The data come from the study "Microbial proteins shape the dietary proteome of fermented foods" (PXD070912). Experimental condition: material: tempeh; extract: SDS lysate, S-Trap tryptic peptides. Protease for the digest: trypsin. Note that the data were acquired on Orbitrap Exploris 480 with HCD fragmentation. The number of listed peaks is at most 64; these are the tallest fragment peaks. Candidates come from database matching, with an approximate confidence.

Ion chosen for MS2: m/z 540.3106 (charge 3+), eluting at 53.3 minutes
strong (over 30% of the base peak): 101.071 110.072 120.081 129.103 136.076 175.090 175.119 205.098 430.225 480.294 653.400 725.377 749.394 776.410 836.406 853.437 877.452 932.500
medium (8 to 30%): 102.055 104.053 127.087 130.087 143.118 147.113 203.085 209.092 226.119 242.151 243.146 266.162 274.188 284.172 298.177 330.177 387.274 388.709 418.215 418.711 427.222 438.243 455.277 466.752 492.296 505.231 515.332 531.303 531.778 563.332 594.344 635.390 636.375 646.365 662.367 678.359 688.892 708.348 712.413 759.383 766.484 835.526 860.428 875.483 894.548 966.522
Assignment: NKSPLLLQMNPVHK, 0.99
PTMs: none
Theoretical neutral mass: 1617.9025 Da
Share of listed intensity explained: 44%
Cleavages seen: 8 of 13
Neutral mass: 1617.910 Da
Peaks accounted for: 147.113 -> y1; 284.172 -> y2; 480.294 -> y4; 725.377 -> y6; 853.437 -> y7; 966.522 -> y8; 688.892 -> y12++; 243.146 -> b2; 330.177 -> b3; 653.400 -> b6; 766.484 -> b7; 894.548 -> b8; 129.103 -> y1-H2O; 130.087 -> y1-NH3; 266.162 -> y2-H2O; 708.348 -> y6-NH3; 836.406 -> y7-NH3; 418.711 -> y7-NH3++; 226.119 -> b2-NH3; 635.390 -> b6-H2O; 636.375 -> b6-NH3; 298.177 -> int. SPL; 101.071 -> imm(Q); 104.053 -> imm(M); 110.072 -> imm(H)